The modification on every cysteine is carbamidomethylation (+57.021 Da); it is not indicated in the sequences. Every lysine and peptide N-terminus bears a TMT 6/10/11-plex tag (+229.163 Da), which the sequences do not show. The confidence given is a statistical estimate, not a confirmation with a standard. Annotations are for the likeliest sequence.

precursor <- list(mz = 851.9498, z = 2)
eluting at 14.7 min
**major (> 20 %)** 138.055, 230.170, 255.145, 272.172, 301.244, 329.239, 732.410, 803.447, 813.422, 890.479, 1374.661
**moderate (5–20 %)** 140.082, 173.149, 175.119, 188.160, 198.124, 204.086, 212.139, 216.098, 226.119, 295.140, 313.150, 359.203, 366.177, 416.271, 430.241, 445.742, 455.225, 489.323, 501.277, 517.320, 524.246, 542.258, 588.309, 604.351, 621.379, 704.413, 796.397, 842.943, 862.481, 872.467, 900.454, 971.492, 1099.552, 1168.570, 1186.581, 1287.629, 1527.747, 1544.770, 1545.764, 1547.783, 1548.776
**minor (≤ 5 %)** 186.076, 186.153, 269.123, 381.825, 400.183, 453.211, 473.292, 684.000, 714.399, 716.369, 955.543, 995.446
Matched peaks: y1 +R = 175.119 | y2 +P = 272.172 | y3 +S = 359.203 | y4 +A = 430.241 | y5 +A = 501.277 | y6 +S = 588.309 | y7 +Q = 716.369 | y8 +P = 813.422 | y9 +S = 900.454 | y10 +A = 971.492 | y11 +Q = 1099.552 | y12 +S = 1186.581 | y13 +T = 1287.629 | y14 +S = 1374.661 | b1 +V = 329.239 | b2 +S = 416.271 | b3 +T = 517.320 | b4 +S = 604.351 | b5 +Q = 732.410 | b6 +A = 803.447 | b7 +S = 890.479 | y2-NH3 = 255.145 | y8-NH3 = 796.397 | y12-H2O = 1168.570 | b5-H2O = 714.399 | b7-H2O = 872.467 | a1 = 301.244 | a3 = 489.323 | a5 = 704.413 | a7 = 862.481 | precursor-H2O^2 = 842.943 | int(PQ-CO) = 198.124 | int(SQ) = 216.098 | int(PQ) = 226.119 | int(SPQ-H2O) = 295.140 | int(SPQ) = 313.150 | int(SPQS) = 400.183 | int(PQSAA) = 455.225 | int(PQSAAS) = 542.258 | cleaved tag = 230.170
Potential peptides:
1. VSTSQASPQSAASPR (confidence 99%)
Mods: only the fixed ones
Calculated mass: 1701.8849 Da
Precursor error: +0.1 ppm
Backbone bonds with an ion: 14 of 14
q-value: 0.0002
Protein match: RB1-inducible coiled-coil protein 1 (Rb1cc1, D3ZHK4)
Residues: 640-654
Taxon: Rattus norvegicus
Neutral mass: 1701.885 Da
Residues the ladder does not order: none

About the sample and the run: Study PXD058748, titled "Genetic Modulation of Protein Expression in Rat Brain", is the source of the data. Sample origin: Rattus norvegicus. Sample conditions: material: whole brain. The digesting enzyme was trypsin. These are HCD spectra acquired on Orbitrap Fusion.